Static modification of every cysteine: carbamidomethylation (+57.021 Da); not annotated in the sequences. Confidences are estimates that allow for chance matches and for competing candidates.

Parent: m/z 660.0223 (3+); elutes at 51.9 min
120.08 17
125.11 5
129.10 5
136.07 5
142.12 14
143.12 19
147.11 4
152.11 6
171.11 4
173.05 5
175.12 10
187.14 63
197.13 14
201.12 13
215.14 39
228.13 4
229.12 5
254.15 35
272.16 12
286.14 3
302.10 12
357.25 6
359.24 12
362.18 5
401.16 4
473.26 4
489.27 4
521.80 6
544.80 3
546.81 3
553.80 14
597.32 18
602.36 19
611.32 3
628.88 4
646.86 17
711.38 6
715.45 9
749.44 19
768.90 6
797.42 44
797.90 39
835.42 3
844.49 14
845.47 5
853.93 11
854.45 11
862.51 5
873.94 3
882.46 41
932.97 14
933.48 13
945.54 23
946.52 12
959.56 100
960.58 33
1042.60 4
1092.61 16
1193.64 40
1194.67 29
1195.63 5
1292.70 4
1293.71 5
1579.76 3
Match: LTGLGDEVTFTEIKDLAR
How sure: 0.99
Other contenders: none in contention
Calculated monoisotopic mass: 1977.0419 Da; Error: +1.6 ppm; Taxon: Bacillus subtilis; Observed mass: 1977.045 Da
Fragment assignments:
120.08 17 imm(F)
125.11 5 ?
129.10 5 ?
136.07 5 ?
142.12 14 ?
143.12 19 int(GL-CO)
147.11 4 ?
152.11 6 ?
171.11 4 int(GL)
173.05 5 int(GD)
175.12 10 y1
187.14 63 a2
197.13 14 b2-H2O
201.12 13 int(VT)
215.14 39 b2
228.13 4 int(GLG)
229.12 5 int(EV)
254.15 35 b3-H2O
272.16 12 b3
286.14 3 int(LGD)
302.10 12 int(GDE)
357.25 6 ?
359.24 12 y3
362.18 5 ?
401.16 4 ?
473.26 4 y8 2+
489.27 4 ?
521.80 6 ?
544.80 3 ?
546.81 3 y9 2+
553.80 14 ?
597.32 18 y10 2+
602.36 19 y5
611.32 3 ?
628.88 4 ?
646.86 17 y11 2+
711.38 6 y12 2+
715.45 9 y6
749.44 19 ?
768.90 6 y13 2+
797.42 44 y14 2+
797.90 39 ?
835.42 3 ?
844.49 14 y7
845.47 5 ?
853.93 11 ?
854.45 11 ?
862.51 5 ?
873.94 3 y16-NH3 2+
882.46 41 y16 2+
932.97 14 ?
933.48 13 ?
945.54 23 y8
946.52 12 ?
959.56 100 ?
960.58 33 ?
1042.60 4 ?
1092.61 16 y9
1193.64 40 y10
1194.67 29 ?
1195.63 5 ?
1292.70 4 y11
1293.71 5 y11 13C
1579.76 3 ?

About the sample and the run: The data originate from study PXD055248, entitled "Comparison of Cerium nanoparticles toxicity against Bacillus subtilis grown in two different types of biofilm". Source organism: Bacillus subtilis. Conditions of this sample: strain: NCIB3610. Proteolysis: trypsin. Recorded on Q Exactive.